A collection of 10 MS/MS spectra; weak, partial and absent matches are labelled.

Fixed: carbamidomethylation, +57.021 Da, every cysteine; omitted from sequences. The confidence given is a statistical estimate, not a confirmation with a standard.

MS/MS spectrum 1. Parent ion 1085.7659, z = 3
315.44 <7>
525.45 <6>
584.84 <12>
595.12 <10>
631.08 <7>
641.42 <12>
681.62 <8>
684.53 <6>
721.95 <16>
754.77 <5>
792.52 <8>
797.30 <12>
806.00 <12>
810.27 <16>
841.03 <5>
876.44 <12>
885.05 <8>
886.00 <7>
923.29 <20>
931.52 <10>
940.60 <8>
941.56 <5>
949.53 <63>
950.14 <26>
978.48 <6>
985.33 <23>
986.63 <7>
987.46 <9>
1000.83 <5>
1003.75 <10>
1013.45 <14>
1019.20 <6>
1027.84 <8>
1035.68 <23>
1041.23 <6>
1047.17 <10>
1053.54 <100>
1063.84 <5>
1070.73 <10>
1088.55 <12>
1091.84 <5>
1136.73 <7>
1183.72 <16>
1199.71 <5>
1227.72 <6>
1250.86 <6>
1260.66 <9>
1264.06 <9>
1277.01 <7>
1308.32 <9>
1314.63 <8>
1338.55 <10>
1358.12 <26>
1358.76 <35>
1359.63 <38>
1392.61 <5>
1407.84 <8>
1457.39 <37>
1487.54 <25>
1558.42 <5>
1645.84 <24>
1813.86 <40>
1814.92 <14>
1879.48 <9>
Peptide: no confident match

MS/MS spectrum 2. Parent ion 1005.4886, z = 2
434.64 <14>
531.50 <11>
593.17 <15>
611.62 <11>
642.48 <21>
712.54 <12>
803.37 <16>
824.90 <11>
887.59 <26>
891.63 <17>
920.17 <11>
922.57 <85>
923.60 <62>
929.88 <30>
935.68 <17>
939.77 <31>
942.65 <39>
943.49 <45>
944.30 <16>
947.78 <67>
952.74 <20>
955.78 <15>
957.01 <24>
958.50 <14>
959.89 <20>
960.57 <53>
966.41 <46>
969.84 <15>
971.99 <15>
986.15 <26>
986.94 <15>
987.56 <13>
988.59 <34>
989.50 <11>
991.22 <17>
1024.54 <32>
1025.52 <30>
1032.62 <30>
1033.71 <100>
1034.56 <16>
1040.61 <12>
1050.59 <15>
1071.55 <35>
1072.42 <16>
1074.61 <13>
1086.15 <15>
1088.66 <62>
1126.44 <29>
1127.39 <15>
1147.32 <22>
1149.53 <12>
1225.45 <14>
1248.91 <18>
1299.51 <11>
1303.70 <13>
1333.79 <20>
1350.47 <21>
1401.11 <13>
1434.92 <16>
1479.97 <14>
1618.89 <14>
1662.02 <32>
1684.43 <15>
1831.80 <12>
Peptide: none found

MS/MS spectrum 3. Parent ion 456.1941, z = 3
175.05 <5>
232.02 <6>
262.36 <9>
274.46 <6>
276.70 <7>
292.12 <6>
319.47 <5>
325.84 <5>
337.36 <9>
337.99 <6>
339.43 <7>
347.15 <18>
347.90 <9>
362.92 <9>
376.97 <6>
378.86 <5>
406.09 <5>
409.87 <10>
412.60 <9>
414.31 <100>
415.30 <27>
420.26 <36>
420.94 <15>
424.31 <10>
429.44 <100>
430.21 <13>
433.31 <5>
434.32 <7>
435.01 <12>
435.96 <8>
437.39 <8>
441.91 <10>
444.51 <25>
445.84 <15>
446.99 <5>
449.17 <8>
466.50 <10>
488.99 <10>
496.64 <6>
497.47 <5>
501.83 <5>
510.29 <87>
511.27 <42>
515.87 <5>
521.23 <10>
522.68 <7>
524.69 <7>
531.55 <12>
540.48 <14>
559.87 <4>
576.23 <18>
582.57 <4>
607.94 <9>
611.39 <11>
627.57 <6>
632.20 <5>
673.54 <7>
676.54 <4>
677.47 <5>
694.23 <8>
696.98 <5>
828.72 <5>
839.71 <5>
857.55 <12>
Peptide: EHGN[Deamidated]TPGYYDGR (confidence 99%)
Modified residues: deamidation on N4; Cleavages seen: 5 of 11
Fragment matches: 429.44 (b8++) | 414.31 (y7++) | 510.29 (y4) | 420.26 (b8-H2O++) | 347.15 (y3) | 540.48 (b5) | 857.55 (b8) | 337.36 (y5++) | 347.90 (b7++) | 673.54 (y5) | 319.47 (b6++)

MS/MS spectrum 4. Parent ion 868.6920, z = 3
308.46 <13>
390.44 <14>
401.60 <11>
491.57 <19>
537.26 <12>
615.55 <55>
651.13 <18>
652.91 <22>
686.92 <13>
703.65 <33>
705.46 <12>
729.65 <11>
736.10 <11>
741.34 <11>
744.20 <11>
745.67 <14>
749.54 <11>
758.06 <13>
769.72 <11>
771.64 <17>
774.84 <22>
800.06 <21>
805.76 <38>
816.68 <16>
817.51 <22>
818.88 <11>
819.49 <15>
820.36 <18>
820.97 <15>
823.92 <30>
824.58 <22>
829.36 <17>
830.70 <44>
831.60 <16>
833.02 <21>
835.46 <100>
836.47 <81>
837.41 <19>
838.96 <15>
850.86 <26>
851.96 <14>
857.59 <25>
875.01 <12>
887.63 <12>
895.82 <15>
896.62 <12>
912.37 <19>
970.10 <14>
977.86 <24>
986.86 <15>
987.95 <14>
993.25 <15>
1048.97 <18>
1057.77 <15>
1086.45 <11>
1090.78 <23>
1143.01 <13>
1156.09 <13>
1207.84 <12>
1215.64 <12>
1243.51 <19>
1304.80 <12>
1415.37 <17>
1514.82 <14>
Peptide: NYNVCS[Phospho]PNGLTDVNCSNPQSQR (confidence 98%)
Modified residues: phosphorylation on S6; Cleavages seen: 11 of 21; Protein: Disease resistance protein RLM3 (RLM3, Q9FT77)
Fragment matches: 615.55 (y5) | 703.65 (y12++) | 977.86 (y17++) | 1090.78 (y9) | 652.91 (y11++) | 817.51 (b7-H3PO4) | 491.57 (b4) | 651.13 (b11++) | 816.68 (y7) | 1057.77 (y18++) | 1514.82 (b13) | 390.44 (y3) | 758.06 (b13++) | 308.46 (y5++) | 1215.64 (b21++) | 1304.80 (y11) | 729.65 (y6) | 1086.45 (b9)

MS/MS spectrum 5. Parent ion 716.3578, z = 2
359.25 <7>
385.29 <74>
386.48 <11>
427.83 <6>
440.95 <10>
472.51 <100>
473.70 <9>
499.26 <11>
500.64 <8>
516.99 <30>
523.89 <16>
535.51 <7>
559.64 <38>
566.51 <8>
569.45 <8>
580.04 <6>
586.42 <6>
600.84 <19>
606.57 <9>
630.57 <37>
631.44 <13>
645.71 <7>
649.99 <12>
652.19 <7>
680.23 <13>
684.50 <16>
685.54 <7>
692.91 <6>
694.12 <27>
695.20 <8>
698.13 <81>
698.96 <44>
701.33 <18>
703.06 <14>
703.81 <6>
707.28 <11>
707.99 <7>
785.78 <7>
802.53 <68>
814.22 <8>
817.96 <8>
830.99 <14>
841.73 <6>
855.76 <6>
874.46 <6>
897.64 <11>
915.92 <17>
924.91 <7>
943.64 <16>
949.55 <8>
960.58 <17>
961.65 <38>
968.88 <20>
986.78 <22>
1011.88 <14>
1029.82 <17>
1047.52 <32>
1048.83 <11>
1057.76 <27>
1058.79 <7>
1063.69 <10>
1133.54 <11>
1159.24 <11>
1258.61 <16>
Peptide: N[Deamidated]SATAALDQSSPLR (confidence 99%)
Modified residues: deamidation on N1; Cleavages seen: 8 of 13; Protein: Peroxidase 57 (PER57, Q43729)
Fragment matches: 472.51 (y4) | 385.29 (y3) | 802.53 (y7) | 559.64 (y5) | 630.57 (b7) | 1047.52 (b11) | 1057.76 (y10) | 986.78 (y9) | 960.58 (b10) | 915.92 (y8) | 943.64 (b10-NH3) | 631.44 (b7 isotope) | 499.26 (b6-H2O) | 897.64 (y8-H2O) | 386.48 (y3 isotope) | 473.70 (y4 isotope) | 1058.79 (y10 isotope) | 855.76 (b9-H2O) | 580.04 (y11++)

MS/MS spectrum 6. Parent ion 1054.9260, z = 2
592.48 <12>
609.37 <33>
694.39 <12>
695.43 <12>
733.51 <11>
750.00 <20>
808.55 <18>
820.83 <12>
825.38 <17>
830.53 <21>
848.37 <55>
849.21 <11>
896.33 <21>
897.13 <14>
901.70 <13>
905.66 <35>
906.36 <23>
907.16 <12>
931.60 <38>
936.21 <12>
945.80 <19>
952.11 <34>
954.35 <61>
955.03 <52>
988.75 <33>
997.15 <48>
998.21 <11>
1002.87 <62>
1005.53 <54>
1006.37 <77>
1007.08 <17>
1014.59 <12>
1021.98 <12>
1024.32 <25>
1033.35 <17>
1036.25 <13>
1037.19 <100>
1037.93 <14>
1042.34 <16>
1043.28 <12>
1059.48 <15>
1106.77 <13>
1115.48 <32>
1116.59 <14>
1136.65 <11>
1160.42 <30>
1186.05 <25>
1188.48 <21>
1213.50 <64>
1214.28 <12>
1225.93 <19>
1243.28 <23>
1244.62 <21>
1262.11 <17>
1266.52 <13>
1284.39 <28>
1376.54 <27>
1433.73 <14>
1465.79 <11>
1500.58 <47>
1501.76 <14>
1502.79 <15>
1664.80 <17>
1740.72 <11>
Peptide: SNPFYSEAYTTN[Deamidated]GS[Phospho]GTGFK (confidence 75%); SNPFYSEAYTTN[Deamidated]GSGT[Phospho]GFK (confidence 20%)
Protein: Calcium-dependent protein kinase 8 (CPK8, Q42438)
Fragment matches, assuming the first: 1006.37 (precursor-H3PO4++) | 1213.50 (y11) | 954.35 (y17++) | 848.37 (y8) | 1500.58 (y14) | 905.66 (y17-H3PO4++ or y16++) | 609.37 (b5) | 1115.48 (y11-H3PO4) | 1160.42 (b10) | 1284.39 (y12) | 1376.54 (b12) | 896.33 (b8) | 1033.35 (y10-NH3) | 825.38 (b7) | 1042.34 (b9-NH3) | 1059.48 (b9) | 1501.76 (y14 isotope) | 1116.59 (y11-H3PO4 isotope) | 1266.52 (y12-H2O) | 1043.28 (b9-NH3 isotope) | 1740.72 (b16-H2O) | 849.21 (y8 isotope)

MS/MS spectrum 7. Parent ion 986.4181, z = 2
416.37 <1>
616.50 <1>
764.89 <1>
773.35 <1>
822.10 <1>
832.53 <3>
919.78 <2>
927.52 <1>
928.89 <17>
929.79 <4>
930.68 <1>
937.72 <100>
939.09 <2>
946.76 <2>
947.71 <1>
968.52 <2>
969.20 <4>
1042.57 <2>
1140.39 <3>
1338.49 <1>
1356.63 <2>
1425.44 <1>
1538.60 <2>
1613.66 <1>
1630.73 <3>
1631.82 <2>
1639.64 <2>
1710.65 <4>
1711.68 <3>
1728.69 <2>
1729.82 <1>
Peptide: no peptide assigned

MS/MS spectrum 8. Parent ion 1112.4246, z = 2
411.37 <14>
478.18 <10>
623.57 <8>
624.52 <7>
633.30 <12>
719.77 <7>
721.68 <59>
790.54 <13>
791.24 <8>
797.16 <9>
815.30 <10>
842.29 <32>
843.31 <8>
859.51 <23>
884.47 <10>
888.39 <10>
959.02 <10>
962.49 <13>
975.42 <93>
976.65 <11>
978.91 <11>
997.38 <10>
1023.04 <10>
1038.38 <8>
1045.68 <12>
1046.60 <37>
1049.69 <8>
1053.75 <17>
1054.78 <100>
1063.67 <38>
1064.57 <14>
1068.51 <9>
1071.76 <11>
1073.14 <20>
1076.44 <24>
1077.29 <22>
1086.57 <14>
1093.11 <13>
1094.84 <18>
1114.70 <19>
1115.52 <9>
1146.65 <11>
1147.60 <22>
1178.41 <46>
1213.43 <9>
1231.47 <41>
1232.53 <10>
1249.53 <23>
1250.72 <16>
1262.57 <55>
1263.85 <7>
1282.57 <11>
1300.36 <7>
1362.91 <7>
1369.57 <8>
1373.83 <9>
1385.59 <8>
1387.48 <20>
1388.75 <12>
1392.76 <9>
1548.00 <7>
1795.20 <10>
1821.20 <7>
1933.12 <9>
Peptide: ICEDDSLEDTASS[Phospho]PVNS[Phospho]PK (confidence 95%)
Modified residues: phosphorylation on S13 and phosphorylation on S17; Cleavages seen: 8 of 18; Protein: Vascular-related unknown protein 1 (VUP1, Q9LSZ3)
Fragment matches: 975.42 (y8) | 721.68 (y6) | 1262.57 (y11) | 1178.41 (b10) | 1231.47 (b11-H2O) | 1063.67 (precursor-H3PO4++) | 1046.60 (y9) | 1249.53 (b11) | 1147.60 (y10) | 1250.72 (b11 isotope) | 411.37 (y3) | 962.49 (b8) | 790.54 (y7-H3PO4) | 633.30 (b5) | 888.39 (y7) | 1232.53 (b11-H2O isotope) | 815.30 (b7-H2O) | 1049.69 (y10-H3PO4) | 623.57 (y6-H3PO4)

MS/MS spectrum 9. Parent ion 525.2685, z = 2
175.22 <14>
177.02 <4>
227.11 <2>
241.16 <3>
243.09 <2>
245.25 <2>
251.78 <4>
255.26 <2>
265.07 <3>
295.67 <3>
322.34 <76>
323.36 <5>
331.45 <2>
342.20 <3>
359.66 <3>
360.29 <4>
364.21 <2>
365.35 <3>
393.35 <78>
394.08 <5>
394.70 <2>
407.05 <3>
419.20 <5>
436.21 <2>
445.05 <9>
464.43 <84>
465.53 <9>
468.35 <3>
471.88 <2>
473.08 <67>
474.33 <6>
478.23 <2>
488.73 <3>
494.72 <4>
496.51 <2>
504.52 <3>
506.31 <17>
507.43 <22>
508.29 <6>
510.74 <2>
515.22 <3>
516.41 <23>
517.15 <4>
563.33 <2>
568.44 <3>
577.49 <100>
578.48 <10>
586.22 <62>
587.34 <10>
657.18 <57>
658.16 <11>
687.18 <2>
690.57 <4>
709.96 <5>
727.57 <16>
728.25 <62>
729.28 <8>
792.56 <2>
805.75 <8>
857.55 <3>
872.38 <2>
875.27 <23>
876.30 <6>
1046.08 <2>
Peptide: unassigned

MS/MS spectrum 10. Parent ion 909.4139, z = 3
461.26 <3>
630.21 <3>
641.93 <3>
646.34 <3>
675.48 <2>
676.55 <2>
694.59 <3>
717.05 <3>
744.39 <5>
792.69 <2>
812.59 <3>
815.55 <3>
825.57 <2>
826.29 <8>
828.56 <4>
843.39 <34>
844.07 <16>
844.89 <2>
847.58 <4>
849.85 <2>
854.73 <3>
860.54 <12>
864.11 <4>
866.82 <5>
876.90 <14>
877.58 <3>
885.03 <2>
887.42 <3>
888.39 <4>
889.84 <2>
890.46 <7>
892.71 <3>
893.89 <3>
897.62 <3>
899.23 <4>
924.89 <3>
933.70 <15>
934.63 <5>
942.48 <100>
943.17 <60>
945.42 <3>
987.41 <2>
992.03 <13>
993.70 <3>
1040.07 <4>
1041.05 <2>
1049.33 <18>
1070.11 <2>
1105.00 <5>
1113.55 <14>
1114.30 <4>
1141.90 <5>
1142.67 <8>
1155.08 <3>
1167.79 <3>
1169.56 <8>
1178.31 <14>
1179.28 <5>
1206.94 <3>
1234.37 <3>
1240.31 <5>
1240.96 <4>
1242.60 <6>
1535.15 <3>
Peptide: unassigned

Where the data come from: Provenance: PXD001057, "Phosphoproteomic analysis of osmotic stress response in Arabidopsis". The sample derives from Arabidopsis thaliana. The mass spectrometer was LTQ Orbitrap. The fragment scans are low resolution (about ±0.5 m/z).